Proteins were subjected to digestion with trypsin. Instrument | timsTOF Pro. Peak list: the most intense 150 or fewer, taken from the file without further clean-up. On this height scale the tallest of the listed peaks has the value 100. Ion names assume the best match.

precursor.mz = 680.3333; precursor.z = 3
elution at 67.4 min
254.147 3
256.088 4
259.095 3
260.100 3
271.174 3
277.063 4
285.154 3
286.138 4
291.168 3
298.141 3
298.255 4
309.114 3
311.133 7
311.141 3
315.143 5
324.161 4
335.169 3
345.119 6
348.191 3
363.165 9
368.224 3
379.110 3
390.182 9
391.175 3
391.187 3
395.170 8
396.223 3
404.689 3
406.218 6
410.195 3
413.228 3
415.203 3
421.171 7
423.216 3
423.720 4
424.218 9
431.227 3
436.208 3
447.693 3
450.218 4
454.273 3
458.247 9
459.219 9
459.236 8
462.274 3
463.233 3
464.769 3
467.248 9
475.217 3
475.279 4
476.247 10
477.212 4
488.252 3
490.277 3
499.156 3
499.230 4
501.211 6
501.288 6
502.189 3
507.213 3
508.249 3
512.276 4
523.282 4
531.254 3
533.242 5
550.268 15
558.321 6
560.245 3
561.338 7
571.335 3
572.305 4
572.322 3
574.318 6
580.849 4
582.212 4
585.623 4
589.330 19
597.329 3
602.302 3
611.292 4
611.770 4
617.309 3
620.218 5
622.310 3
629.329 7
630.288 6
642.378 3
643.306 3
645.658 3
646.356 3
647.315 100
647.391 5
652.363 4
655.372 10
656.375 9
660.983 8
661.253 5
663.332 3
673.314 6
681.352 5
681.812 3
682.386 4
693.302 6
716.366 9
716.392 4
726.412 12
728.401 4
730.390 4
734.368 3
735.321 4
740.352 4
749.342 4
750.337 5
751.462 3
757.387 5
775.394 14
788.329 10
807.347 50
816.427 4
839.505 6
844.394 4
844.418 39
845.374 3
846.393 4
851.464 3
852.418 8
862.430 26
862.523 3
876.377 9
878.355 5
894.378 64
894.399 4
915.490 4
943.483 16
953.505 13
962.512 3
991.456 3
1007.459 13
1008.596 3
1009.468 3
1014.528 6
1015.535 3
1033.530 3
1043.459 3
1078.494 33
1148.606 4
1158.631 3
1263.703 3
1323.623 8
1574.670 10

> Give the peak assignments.
647.315 → y6
894.378 → y8
807.347 → y7
844.418 → b8-H2O
1078.494 → y10
862.430 → b8
589.330 → b5
943.483 → b9-H2O
550.268 → y5
775.394 → b7
1007.459 → y9
476.247 → b4
459.219 → b4-NH3
363.165 → b3
876.377 → y8-H2O
395.170 → y7-H2O 2+
629.329 → b6-NH3
561.338 → a5
1014.528 → b10-H2O
345.119 → internal SC(+57.02)P
630.288 → y6-NH3
501.211 → internal PSGMQ
757.387 → b7-H2O
533.242 → y5-NH3
324.161 → y6 2+
572.305 → b5-NH3
463.233 → y4
335.169 → a3
1015.535 → b10-H2O iso1
447.693 → y8 2+
646.356 → b6
348.191 → internal AYL

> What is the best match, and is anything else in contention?
1. QAYLIGESVALSC(+57.02)PSGMQK [99%]

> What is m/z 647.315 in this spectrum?
The signal at m/z 647.315 is annotated y6: the last 6 residues (PSGMQK), charge 1+.

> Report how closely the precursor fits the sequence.
The mass error is -4.1 ppm, as the calculated m/z is 680.3361.

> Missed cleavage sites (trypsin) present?
No site was missed.